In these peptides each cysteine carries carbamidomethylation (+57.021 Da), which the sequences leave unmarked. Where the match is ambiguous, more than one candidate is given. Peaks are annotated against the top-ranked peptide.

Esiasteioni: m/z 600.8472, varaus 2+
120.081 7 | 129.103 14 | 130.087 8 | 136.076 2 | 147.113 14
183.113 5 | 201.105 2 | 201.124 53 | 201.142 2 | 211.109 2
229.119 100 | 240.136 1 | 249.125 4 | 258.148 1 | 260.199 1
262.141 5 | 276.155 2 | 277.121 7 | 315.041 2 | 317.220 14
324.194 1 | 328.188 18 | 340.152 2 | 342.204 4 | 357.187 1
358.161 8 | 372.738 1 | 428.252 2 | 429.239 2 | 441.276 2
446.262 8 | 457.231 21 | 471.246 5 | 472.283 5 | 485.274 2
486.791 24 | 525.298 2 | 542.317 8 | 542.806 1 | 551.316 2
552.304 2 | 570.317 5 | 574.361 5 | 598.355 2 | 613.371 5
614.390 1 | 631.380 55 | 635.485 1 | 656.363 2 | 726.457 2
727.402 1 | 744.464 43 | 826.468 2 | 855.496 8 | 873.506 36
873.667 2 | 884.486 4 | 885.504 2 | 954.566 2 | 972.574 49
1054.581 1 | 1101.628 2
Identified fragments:
y1 147.113
y2 260.199
y3 317.220
y4 446.262
y5 574.361
y6 631.380
y7 744.464
y7++ 372.738
y8 873.506
y9 972.574
y9++ 486.791
y10 1101.628
y10++ 551.316
b2 229.119
b3 328.188
b4 457.231
b5 570.317
b8 884.486
b10 1054.581
y1-H2O 129.103
y1-NH3 130.087
y4-H2O 428.252
y4-NH3 429.239
y6-H2O 613.371
y7-H2O 726.457
y8-H2O 855.496
y9-H2O 954.566
y10-NH3++ 542.806
b2-H2O 211.109
b5-H2O 552.304
a2 201.124
a5 542.317
internal KE-H2O 240.136
internal KE 258.148
internal VEI-H2O 324.194
internal EVE-H2O 340.152
internal VEI 342.204
internal EVE 358.161
internal EVEI 471.246
Leading candidate: VEVEIGKEGLK - 0.99
Modifications: none; Error: +3.1 ppm; Explained intensity: 89%; Cleavages seen: 10 of 10; Protein match: Metal transporter CNNM3 (CNNM3, Q8NE01); Protein positions: 566-576; Residues whose order the peaks leave open: none

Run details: Sample organism: Homo sapiens. Protease for the digest: trypsin. The spectra were recorded with HCD fragmentation.